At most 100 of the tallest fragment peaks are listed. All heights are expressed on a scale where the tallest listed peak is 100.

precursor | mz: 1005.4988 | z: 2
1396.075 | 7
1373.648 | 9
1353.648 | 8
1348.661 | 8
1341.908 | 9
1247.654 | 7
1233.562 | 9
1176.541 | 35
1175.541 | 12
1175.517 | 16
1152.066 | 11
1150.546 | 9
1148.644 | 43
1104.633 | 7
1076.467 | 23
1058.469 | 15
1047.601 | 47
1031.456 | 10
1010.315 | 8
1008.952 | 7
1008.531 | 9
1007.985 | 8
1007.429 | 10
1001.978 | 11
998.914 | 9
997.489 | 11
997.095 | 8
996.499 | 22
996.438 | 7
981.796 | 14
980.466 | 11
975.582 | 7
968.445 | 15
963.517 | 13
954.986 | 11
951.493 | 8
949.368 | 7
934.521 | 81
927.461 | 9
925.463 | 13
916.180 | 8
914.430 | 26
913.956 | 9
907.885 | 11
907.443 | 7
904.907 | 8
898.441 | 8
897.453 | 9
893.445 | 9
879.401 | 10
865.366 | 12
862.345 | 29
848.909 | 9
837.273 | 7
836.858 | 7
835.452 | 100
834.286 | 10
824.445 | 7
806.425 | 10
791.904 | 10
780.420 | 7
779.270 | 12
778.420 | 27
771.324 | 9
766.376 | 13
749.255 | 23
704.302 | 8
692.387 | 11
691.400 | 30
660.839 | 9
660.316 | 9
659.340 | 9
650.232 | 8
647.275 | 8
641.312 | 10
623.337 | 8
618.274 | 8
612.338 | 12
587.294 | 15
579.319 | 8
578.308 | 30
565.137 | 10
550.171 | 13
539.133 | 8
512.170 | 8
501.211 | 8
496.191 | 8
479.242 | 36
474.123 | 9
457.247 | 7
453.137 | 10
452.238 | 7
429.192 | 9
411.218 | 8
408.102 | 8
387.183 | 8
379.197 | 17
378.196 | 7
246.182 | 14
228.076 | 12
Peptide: IAEDC(cam)C(cam)LTIVGSLVTSGSK, probability 99%
Modifications: carbamidomethylation on C5 and carbamidomethylation on C6; Bond coverage: 12 of 18; Measured neutral mass: 2008.983 Da; Order not shown by the fragments: I1-E3, S16-K19
Explained peaks: 378.196 is y4, 429.192 is b4, 479.242 is y5, 565.137 is internal-EDC(cam)C(cam), 578.308 is y6, 691.400 is y7, 749.255 is b6, 778.420 is y8, 835.452 is y9, 848.909 is y16^2+, 862.345 is b7, 904.907 is y17-NH3^2+, 934.521 is y10, 996.499 is prec-H2O^2+, 1047.601 is y11, 1058.469 is b9-H2O, 1076.467 is b9, 1148.644 is y12, 1175.541 is b10

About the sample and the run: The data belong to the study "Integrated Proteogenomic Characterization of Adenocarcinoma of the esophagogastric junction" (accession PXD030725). Species of origin: Homo sapiens. Tissue ground under liquid nitrogen, lysed, TCA precipitated, trypsin digested; phosphopeptides enriched by IMAC; nanoElute reversed-phase gradient, timsTOF Pro in PASEF mode. The sample: material: esophagogastric junction tissue. Digestion enzyme: trypsin.